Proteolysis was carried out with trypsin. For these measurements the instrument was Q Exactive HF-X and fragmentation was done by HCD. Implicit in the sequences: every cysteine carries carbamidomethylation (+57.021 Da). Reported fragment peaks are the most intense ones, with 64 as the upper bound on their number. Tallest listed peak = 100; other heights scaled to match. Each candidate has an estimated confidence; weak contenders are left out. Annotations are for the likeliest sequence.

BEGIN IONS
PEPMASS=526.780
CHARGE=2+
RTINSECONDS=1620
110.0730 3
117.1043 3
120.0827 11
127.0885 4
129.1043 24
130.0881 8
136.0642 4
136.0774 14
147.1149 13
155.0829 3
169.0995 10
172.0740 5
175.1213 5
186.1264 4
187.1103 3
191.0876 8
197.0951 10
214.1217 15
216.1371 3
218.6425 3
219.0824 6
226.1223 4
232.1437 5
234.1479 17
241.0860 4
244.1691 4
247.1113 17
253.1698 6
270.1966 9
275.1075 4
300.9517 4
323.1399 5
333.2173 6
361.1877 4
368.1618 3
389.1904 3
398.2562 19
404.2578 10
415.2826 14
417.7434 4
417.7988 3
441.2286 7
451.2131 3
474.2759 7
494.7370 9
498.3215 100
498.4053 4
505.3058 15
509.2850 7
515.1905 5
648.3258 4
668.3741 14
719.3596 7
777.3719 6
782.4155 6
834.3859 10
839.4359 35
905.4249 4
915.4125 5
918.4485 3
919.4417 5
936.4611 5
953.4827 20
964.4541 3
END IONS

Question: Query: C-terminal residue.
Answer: Lysine, K.

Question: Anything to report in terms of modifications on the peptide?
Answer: Negative.

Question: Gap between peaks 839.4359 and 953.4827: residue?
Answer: With a residue mass of 114.0429, asparagine (N) matches the gap of 114.0468.

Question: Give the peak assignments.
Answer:
mz,ion
147.1149,y1 +K
234.1479,y2 +S
333.2173,y3 +V
404.2578,y4 +A
505.3058,y5 +T
668.3741,y6 +Y
782.4155,y7 +N
839.4359,y8 +G
953.4827,y9 +N
214.1217,b2 +VN
129.1043,y1-H2O
130.0881,y1-NH3
216.1371,y2-H2O
936.4611,y9-NH3
197.0951,b2-NH3
368.1618,b4-NH3
186.1264,a2
136.0774,immonium Y

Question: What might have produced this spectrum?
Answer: VNGNYTAVSK [secure]

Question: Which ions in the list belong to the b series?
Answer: b2.

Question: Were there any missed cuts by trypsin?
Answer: Count: 0.

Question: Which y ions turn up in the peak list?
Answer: y1, y2, y3, y4, y5, y6, y7, y8 and y9.

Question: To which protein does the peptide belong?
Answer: ABC transporter ATP-binding protein (RAK27_16595, A0AAW9K7V0, Carnobacterium maltaromaticum), residues 221 to 230.